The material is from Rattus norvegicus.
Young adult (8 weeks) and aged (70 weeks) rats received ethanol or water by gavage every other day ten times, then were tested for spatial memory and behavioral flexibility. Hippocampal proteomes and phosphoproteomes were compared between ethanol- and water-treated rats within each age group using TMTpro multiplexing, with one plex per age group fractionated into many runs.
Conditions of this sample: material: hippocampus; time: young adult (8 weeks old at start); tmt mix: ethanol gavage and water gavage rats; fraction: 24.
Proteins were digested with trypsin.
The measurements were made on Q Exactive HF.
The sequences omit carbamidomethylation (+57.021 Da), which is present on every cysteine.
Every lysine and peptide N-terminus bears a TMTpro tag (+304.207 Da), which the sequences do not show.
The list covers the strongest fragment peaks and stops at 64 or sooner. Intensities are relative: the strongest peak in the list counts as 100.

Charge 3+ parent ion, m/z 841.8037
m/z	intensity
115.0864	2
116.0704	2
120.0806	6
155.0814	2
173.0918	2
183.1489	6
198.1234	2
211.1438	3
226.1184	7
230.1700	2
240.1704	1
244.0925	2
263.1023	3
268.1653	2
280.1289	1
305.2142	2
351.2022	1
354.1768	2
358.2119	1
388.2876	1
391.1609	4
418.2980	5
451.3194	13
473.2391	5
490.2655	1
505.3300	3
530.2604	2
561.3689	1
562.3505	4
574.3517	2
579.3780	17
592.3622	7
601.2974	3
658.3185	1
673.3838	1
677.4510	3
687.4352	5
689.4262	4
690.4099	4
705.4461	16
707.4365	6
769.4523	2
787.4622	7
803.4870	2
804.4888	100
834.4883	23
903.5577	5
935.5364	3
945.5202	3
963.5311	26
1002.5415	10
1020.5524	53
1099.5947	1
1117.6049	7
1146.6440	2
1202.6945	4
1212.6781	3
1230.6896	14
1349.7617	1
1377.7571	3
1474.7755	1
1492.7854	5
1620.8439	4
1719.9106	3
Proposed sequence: LSSIEEGPLFDQVPQQK
Posterior probability: 99%
Modified residues: only the fixed ones
Chemical formula: C101[13C]14H185N23[15N]4O35
Theoretical neutral mass: 2522.3877 Da
Matched intensity: 95%
Cleavages seen: 16 of 16
Measured neutral mass: 2522.389 Da
Residues the ladder does not order: none
Fragment ions:
120.0806 imm. F
155.0814 internal GP
183.1489 internal PL-CO
198.1234 internal PQ-CO
211.1438 internal PL
226.1184 internal PQ
244.0925 internal DQ
263.1023 internal FD
268.1653 internal GPL
305.2142 tag ion
354.1768 internal PQQ
358.2119 internal PLF
391.1609 internal FDQ
418.2980 b1
451.3194 y1
473.2391 internal PLFD
505.3300 b2
561.3689 y2-H2O
562.3505 y2-NH3
574.3517 b3-H2O
579.3780 y2
592.3622 b3
601.2974 internal PLFDQ
677.4510 a4
687.4352 b4-H2O
689.4262 y3-H2O
690.4099 y3-NH3
705.4461 b4
707.4365 y3
787.4622 y4-NH3
804.4888 y4
834.4883 b5
903.5577 y5
935.5364 a6
945.5202 b6-H2O
963.5311 b6
1002.5415 b7-H2O
1020.5524 b7
1099.5947 b8-H2O
1117.6049 b8
1146.6440 y7
1202.6945 a9
1212.6781 b9-H2O
1230.6896 b9
1349.7617 a10
1377.7571 b10
1474.7755 b11-H2O
1492.7854 b11
1620.8439 b12
1719.9106 b13